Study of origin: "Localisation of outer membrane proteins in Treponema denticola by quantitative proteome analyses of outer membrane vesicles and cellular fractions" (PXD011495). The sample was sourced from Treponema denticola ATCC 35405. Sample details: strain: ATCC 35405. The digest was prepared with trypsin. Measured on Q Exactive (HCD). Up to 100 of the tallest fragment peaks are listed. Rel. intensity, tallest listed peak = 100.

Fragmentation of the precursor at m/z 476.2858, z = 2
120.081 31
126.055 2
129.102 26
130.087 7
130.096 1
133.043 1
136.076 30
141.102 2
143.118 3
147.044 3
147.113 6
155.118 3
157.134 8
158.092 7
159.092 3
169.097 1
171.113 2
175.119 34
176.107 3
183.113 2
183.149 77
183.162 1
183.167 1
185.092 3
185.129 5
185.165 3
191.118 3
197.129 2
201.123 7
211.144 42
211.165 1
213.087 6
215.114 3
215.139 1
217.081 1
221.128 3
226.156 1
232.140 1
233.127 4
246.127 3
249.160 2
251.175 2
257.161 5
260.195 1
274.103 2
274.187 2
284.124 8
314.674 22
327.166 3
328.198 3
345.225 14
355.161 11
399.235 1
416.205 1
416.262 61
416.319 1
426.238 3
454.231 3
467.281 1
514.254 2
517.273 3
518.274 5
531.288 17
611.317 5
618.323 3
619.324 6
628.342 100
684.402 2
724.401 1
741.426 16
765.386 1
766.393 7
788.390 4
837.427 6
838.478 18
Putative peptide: IPLPDAAVR
How sure: very high, 99%
Calculated monoisotopic mass: 950.5549 Da
Precursor error: +2.2 ppm
Matched intensity: 67%
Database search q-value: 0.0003
Source protein: Uncharacterized AAA domain-containing protein ycf46 (TDE_1329, Q73N27)
Protein positions: 211-219
Residues the ladder does not order: none
Peak assignments:
- y(1), 175.12
- y(2), 274.19
- y(3), 345.23
- y(4), 416.26
- y(5), 531.29
- y(6), 628.34
- y(6)^2, 314.67
- y(7), 741.43
- y(8), 838.48
- b(2), 211.14
- y(1)-NH3, 158.09
- y(2)-NH3, 257.16
- y(3)-NH3, 328.20
- y(4)-NH3, 399.24
- y(6)-NH3, 611.32
- y(7)-NH3, 724.40
- a(2), 183.15
- precursor-H2O^2, 467.28
- internal AV-CO, 143.12
- internal AV, 171.11
- internal PD-CO, 185.09
- internal PD, 213.09
- internal PDA, 284.12
- internal PDAA, 355.16
- internal PDAAV, 454.23